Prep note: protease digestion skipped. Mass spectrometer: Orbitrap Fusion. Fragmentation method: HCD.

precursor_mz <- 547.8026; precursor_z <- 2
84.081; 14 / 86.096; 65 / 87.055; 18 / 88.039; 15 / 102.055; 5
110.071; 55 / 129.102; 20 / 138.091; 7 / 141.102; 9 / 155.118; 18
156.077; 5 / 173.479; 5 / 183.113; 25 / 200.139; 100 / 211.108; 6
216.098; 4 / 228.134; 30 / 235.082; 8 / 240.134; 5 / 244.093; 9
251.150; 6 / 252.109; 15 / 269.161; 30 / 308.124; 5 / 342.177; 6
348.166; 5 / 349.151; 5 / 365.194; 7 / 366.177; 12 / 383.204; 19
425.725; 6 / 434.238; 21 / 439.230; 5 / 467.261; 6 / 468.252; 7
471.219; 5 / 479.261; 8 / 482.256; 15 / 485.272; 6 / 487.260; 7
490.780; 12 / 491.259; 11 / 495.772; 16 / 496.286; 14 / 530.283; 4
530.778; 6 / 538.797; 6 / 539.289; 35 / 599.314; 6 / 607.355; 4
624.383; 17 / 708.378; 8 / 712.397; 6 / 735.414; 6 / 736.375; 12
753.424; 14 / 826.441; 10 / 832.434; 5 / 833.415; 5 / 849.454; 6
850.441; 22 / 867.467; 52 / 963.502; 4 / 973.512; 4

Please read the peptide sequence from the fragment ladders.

The precursor's neutral mass is 1093.591 Da, given m/z 547.8026 and charge 2+.

The y ladder begins at 19.018 (water plus a proton) and is read from the C-terminus:
y2 269.161: +250.143 = a gap, perhaps H + L/I
y3 383.204: +114.043 = N
y4 496.286: +113.082 = L/I
y5 624.383: +128.097 = K
y6 753.424: +129.041 = E
y7 867.467: +114.043 = N
From the final y ion to the whole peptide (MH+): 227.13 = a gap, perhaps A + R, or L/I + N, or Q + V

b ladder (N-terminus first), start = proton (1.007):
b2 228.134: +227.127 = a gap, perhaps A + R, or L/I + N, or Q + V
b3 342.177: +114.043 = N
b4 471.219: +129.042 = E
b5 599.314: +128.095 = K
b6 712.397: +113.083 = L/I
b7 826.441: +114.044 = N
b8 963.502: +137.061 = H
Spacing between the final b ion and MH+ minus water: 113.09 = L/I

The steps fix [227.127]NEKLNHL, where a mass stands for residues that they leave open. L stands for leucine or isoleucine, which have the same mass.

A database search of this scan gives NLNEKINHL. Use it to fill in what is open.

227.127: NL, 227.127 by calculation
Whole peptide: calculated 1093.588 Da, measured 1093.591.

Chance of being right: 0.99
Assigned peaks: 269.16 = y2+, 383.20 = y3+, 496.29 = y4+, 624.38 = y5+, 753.42 = y6+, 867.47 = y7+, 434.24 = y7++, 490.78 = y8++, 228.13 = b2+, 342.18 = b3+, 471.22 = b4+, 599.31 = b5+, 712.40 = b6+, 826.44 = b7+, 963.50 = b8+, 482.26 = b8++, 251.15 = y2-H2O+, 365.19 = y3-H2O+, 366.18 = y3-NH3+, 479.26 = y4-NH3+, 240.13 = y4-NH3++, 607.36 = y5-NH3+, 735.41 = y6-H2O+, 849.45 = y7-H2O+, 850.44 = y7-NH3+, 425.73 = y7-NH3++, 211.11 = b2-NH3+, 87.06 = a1+, 200.14 = a2+, 538.80 = p-H2O++, 539.29 = p-NH3++, 216.10 = int. NE-CO, 244.09 = int. NE, 252.11 = int. NH, 485.27 = int. LNEK, 84.08 = K-NH3 immonium, 86.10 = L/I immonium, 102.06 = E immonium, 110.07 = H immonium